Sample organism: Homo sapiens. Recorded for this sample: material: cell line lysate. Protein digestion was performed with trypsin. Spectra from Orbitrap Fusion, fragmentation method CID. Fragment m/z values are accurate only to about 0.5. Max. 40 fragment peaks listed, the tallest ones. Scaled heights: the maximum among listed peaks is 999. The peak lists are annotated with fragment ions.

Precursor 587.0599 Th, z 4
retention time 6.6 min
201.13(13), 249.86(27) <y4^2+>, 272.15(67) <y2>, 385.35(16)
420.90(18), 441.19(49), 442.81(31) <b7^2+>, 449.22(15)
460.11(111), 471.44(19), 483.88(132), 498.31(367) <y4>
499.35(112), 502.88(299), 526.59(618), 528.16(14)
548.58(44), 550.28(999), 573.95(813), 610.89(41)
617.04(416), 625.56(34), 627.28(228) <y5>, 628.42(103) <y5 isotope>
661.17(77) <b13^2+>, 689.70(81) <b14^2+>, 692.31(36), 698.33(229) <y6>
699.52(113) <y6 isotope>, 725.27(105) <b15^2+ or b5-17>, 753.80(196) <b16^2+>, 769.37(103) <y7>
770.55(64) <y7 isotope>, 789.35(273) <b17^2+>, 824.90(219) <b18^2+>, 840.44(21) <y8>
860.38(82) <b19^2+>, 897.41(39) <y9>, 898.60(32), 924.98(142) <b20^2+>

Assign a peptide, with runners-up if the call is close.
  (tmt)-LRGDAAAGPGPGAGAGAAAEPEPR (99%)

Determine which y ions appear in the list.
y2, y4, y5, y6, y7, y8 and y9.

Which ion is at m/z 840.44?
The ion observed at m/z 840.44 is y8. It represents the last 8 residues (AAAEPEPR), charge 1+.

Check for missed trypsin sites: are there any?
n = 1; after R2.